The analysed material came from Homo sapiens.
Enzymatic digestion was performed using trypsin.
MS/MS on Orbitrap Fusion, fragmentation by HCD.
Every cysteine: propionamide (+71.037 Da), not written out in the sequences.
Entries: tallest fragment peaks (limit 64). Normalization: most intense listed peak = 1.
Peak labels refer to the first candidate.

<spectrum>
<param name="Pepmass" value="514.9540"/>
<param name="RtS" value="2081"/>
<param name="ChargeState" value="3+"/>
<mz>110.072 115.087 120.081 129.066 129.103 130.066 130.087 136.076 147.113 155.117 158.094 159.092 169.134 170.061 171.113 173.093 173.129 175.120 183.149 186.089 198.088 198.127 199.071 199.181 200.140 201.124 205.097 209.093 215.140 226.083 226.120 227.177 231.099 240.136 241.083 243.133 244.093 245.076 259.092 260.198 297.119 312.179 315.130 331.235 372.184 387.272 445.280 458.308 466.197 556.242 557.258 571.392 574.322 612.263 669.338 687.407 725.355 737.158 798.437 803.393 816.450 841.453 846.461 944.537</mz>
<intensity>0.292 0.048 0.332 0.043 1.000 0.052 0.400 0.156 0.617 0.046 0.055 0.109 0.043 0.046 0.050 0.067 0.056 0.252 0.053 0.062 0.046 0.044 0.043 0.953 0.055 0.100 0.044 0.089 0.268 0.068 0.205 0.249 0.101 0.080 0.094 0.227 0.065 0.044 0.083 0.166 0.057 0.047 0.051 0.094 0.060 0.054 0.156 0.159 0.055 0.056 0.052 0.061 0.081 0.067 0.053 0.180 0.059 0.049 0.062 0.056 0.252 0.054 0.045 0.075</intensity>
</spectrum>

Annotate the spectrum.
ion	m/z
y1-H2O	129.103
a2	199.181
y1	147.113
y1-NH3	130.087
y7	816.450
b2	227.177
y6	687.407
y2	260.198
y4	445.280
y3	331.235
y5	574.322
y8	944.537
y7-H2O	798.437
int. ENA-H2O	297.119
int. ENA	315.130

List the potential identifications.
ILEENKELENALK [99%]

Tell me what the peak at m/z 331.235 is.
m/z 331.235 = y3; the last 3 residues (ALK), charge 1+.

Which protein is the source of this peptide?
Prolyl endopeptidase FAP (FAP, Q12884), residues 487 to 499.